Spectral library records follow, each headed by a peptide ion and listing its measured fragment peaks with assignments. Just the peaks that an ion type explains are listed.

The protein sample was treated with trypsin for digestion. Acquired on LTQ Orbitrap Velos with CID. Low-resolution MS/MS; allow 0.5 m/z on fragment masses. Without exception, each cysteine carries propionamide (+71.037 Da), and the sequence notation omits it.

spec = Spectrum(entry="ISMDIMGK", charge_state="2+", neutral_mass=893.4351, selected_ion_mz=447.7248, peaks=[(173.10, 0.09, "a2"), (201.10, 0.24, "b2"), (204.12, 0.05, "y2"), (314.20, 0.04, "b3-H2O"), (335.24, 0.04, "y3"), (429.36, 0.08, "b4-H2O"), (430.30, 0.13, "y4-H2O or b4-NH3"), (431.23, 0.52, "y4-NH3"), (438.84, 0.37, "p-H2O²⁺"), (560.43, 0.03, "b5"), (563.31, 0.17, "y5"), (564.34, 0.03, "y5 13C"), (691.29, 0.04, "b6"), (694.40, 1.00, "y6"), (695.37, 0.14, "y6 13C"), (763.47, 0.04, "y7-H2O"), (781.47, 0.59, "y7"), (782.46, 0.10, "y7 13C")])
How sure: very likely, 95%

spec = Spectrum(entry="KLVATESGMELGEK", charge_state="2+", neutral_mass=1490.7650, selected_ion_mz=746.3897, peaks=[(323.26, 0.06, "b3-H2O"), (333.19, 0.08, "y3"), (341.23, 0.09, "b3"), (412.35, 0.13, "b4"), (446.31, 0.19, "y4"), (495.39, 0.08, "b5-H2O"), (513.45, 0.07, "b5"), (575.40, 0.05, "y5"), (617.00, 0.07, "y12-H2O²⁺"), (642.47, 0.12, "b6"), (643.45, 0.05, "b6 13C"), (682.54, 0.05, "y13²⁺"), (706.48, 0.08, "y6"), (737.26, 1.00, "p-H2O²⁺"), (763.44, 0.18, "y7"), (764.45, 0.06, "y7 13C"), (850.50, 0.42, "y8"), (851.47, 0.20, "y8 13C"), (917.52, 0.05, "b9"), (961.49, 0.05, "y9-H2O"), (979.52, 0.31, "y9"), (980.54, 0.17, "y9 13C"), (1046.56, 0.22, "b10"), (1047.56, 0.12, "b10 13C"), (1080.58, 0.53, "y10"), (1081.60, 0.27, "y10 13C"), (1133.71, 0.06, "y11-H2O"), (1151.59, 0.70, "y11"), (1152.57, 0.39, "y11 13C"), (1159.80, 0.12, "b11"), (1160.72, 0.09, "b11 13C"), (1250.65, 0.63, "y12"), (1251.70, 0.40, "y12 13C"), (1345.73, 0.13, "b13"), (1363.74, 0.25, "y13"), (1364.77, 0.19, "y13 13C")])
How sure: near certain, 99%